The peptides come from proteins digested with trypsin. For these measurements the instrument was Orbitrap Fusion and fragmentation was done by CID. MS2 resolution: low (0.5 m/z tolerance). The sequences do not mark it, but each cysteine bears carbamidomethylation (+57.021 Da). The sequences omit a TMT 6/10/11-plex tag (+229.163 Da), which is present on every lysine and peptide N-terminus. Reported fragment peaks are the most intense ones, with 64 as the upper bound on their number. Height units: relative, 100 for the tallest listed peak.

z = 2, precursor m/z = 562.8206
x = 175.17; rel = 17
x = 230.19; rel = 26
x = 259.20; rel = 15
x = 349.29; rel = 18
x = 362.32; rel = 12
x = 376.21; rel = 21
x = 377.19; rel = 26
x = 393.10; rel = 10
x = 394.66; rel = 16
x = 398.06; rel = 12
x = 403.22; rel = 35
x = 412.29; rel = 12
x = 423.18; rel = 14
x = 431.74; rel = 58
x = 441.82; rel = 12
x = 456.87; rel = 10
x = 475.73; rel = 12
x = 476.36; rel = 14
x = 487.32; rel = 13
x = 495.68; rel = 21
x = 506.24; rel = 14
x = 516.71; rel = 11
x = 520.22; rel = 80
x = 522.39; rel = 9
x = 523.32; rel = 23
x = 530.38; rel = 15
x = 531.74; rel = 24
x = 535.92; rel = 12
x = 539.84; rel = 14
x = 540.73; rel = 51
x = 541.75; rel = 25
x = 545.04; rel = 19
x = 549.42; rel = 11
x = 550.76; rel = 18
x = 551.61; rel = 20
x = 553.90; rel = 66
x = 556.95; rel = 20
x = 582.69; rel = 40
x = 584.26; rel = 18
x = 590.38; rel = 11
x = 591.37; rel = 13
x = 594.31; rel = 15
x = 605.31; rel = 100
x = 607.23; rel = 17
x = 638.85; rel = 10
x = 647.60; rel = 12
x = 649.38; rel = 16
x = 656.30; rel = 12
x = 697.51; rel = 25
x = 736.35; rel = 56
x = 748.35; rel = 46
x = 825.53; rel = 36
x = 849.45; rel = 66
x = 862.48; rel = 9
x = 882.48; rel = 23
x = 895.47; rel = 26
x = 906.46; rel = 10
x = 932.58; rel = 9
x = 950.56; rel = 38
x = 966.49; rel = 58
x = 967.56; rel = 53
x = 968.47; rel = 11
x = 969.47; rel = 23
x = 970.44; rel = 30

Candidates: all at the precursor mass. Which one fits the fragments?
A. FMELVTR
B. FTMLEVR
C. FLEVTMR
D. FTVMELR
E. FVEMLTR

Choice E, FVEMLTR.

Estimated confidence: very high, 99%
Assignments: 605.31: b3, 520.22: y4, 553.90: prec-H2O 2+, 849.45: b5, 736.35: b4, 748.35: y6, 950.56: b6, 377.19: b1, 349.29: a1, 175.17: y1, 649.38: y5, 476.36: b2